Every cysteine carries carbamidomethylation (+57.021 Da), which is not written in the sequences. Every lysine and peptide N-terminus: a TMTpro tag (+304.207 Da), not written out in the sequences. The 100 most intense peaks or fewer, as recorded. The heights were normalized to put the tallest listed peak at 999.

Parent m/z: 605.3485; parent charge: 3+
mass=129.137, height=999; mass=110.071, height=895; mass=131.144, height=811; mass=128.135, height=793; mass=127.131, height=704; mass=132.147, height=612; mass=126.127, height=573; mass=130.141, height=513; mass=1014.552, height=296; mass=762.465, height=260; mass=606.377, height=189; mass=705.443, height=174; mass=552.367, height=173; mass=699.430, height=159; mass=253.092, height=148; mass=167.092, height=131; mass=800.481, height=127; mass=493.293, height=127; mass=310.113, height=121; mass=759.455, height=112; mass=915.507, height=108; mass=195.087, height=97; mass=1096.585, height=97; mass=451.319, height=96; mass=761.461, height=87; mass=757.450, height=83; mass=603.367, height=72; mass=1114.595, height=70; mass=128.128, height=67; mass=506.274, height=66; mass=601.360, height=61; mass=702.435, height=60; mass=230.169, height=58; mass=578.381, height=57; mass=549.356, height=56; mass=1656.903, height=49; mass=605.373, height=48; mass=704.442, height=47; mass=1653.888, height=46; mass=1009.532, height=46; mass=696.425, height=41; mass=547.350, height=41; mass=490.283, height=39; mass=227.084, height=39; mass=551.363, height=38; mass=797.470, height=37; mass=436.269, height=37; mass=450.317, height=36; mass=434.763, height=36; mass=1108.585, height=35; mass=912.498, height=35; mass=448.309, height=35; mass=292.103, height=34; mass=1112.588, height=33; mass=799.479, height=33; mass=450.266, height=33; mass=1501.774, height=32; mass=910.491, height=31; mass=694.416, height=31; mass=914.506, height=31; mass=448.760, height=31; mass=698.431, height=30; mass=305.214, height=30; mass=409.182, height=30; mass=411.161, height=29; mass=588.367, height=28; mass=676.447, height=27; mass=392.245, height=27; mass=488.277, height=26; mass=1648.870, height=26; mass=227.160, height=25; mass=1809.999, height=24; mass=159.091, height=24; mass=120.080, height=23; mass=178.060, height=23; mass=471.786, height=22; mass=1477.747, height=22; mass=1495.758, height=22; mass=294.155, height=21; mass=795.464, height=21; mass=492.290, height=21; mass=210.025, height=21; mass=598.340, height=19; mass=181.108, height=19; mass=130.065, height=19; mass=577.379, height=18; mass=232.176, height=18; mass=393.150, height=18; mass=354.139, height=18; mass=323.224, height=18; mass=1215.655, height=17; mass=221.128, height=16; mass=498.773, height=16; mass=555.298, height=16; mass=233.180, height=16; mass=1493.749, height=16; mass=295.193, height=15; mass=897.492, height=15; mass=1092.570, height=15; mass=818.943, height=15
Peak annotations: 451.319 [y1], 552.367 [y2], 699.430 [y3], 800.481 [y4], 915.507 [y5], 555.298 [y7^2], 392.245 [b1], 493.293 [b2], 705.443 [b4], 762.465 [b5], 450.266 [b6^2], 1014.552 [b7], 897.492 [y5-H2O], 1092.570 [y7-NH3], 588.367 [b3-H2O], 498.773 [b7-H2O^2], 578.381 [a3], 167.092 [int. GH-CO], 195.087 [int. GH], 253.092 [int. HD], 294.155 [int. VGH], 310.113 [int. GHD], 354.139 [int. HDT], 409.182 [int. VGHD], 411.161 [int. GHDT], 110.071 [immonium H], 120.080 [immonium F], 305.214 [intact tag], 126.127 [reporter ion], 127.131 [reporter ion], 128.128 [reporter ion], 128.135 [reporter ion], 129.137 [reporter ion], 130.141 [reporter ion], 131.144 [reporter ion], 132.147 [reporter ion]
Rank 1: STLVGHDTFTK - confident
Elemental formula: C69[13C]14H134N16[15N]4O24
Calculated mass: 1813.0231 Da
Precursor mass error: +0.3 ppm
Intensity explained: 77%
Bonds covered: 9 of 10
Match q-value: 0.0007
Stretches of unproven order: L3-V4

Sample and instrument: Origin (species): Rattus norvegicus. The sample: material: primary neurons. Enzyme: trypsin. Instrument | Orbitrap Exploris 480. Fragment m/z values are singly charged equivalents where a charge could be assigned, and as recorded otherwise.